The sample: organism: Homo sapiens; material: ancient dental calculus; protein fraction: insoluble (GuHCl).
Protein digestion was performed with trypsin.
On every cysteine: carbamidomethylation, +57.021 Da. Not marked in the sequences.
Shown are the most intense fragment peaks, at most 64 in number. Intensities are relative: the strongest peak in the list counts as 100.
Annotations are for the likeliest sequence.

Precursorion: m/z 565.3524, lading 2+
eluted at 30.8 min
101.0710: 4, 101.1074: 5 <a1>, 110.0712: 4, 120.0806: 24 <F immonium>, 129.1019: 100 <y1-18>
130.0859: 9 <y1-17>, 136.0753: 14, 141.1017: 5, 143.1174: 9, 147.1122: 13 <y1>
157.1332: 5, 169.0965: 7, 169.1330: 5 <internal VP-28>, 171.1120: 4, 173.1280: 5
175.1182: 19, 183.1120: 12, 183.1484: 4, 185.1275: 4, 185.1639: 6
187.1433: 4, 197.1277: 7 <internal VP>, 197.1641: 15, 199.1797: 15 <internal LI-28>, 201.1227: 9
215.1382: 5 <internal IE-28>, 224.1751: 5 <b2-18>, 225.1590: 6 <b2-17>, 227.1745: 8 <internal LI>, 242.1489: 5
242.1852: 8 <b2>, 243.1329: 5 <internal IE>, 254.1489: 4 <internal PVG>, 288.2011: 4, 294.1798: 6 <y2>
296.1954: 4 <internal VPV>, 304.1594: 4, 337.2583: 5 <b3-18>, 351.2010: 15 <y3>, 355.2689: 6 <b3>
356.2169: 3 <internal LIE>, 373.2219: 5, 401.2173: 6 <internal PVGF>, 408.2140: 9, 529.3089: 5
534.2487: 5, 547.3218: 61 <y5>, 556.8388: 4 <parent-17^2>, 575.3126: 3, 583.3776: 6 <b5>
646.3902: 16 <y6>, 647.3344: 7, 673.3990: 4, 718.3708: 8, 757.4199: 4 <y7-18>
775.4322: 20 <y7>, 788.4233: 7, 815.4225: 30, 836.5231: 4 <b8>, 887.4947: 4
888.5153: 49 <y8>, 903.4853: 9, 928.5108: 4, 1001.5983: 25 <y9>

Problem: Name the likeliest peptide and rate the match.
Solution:
  KLIEVPVGFK: 99%

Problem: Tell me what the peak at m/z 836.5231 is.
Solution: You are looking at b8 at m/z 836.5231, which corresponds to the first 8 residues (KLIEVPVG), charge 1+.

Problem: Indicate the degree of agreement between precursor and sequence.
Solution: The m/z calculates to 565.3526, so the error is -0.4 ppm.